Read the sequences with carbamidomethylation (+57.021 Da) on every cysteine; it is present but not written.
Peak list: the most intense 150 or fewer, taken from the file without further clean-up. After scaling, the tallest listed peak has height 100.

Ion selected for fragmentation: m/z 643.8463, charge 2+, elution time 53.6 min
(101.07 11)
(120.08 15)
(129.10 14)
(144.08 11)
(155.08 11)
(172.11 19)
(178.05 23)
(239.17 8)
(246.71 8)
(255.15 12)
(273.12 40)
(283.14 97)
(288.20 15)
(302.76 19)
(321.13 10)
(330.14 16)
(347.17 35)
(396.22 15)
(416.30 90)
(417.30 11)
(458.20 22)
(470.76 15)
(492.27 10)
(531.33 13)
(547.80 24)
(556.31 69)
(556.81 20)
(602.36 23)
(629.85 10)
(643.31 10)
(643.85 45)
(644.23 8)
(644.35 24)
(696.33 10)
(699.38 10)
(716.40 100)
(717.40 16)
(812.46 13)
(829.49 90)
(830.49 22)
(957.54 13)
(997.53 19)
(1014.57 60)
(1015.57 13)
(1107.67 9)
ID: [+27.9949]-FPGQLNADLRK
Chance of being right: 85%
PTMs: formylation on the N-terminus; Elemental formula: C57H91N17O17; Theoretical neutral mass: 1285.6779 Da; Error: +0.1 ppm; Explained intensity: 79%; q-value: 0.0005; Residues whose order the peaks leave open: L9-K11
Ion assignments:
716.40	y6
283.14	PGQ internal
829.49	y7
416.30	y3
556.31	y10++
1014.57	y9
643.85	precursor++
273.12	b2
547.80	y10-NH3++
644.35	precursor++ isotope
602.36	y5
830.49	y7 isotope
458.20	b4
556.81	y10++ isotope
997.53	y9-NH3
330.14	b3
120.08	Imm-F
396.22	PGQL internal
470.76	y8-NH3++
129.10	y1-H2O
531.33	y4
812.46	y7-NH3
1015.57	y9 isotope
957.54	y8
155.08	PG internal
101.07	Imm-Q
699.38	y6-NH3

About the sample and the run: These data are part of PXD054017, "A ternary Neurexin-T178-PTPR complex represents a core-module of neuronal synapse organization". Species in the dataset: Mus musculus and Rattus norvegicus. Conditions of this sample: genotype: T178B knockdown (shRNA); treatment: affinity purification with anti-PTPRS; method: Q Exactive HF-X, HCD top25. Peptides were produced with trypsin as the protease.